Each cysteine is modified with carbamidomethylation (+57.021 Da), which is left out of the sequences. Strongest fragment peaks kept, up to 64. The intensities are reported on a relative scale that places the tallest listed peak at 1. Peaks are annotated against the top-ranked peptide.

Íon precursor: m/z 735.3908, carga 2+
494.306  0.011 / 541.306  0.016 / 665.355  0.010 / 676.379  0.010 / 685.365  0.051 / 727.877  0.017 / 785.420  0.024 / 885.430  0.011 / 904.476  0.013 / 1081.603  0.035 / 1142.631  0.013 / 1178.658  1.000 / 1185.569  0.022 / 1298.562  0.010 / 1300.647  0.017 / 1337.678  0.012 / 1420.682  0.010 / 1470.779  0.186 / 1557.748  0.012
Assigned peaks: 685.365: y7, 1081.603: y11, 541.306: y11^2, 1178.658: y12 +P, 785.420: b7
Proposed peptide: YQPPTVVPGGDLAR, probability 60%; or another sequence or form, probability 40%
Observed mass: 1468.767 Da

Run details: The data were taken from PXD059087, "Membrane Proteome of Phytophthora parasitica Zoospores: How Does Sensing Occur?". Biological source: Phytophthora nicotianae. Recorded for this sample: material: zoospore flagella membrane fraction; time: zoospore stage; medium: V8 liquid medium, then 2% water agar for 7 days, zoospores released in water; extract: membrane-enriched (Mem-PER), SDS-PAGE gel band in-gel tryptic digest. For digestion, trypsin was used. The mass spectrometer was timsTOF Pro.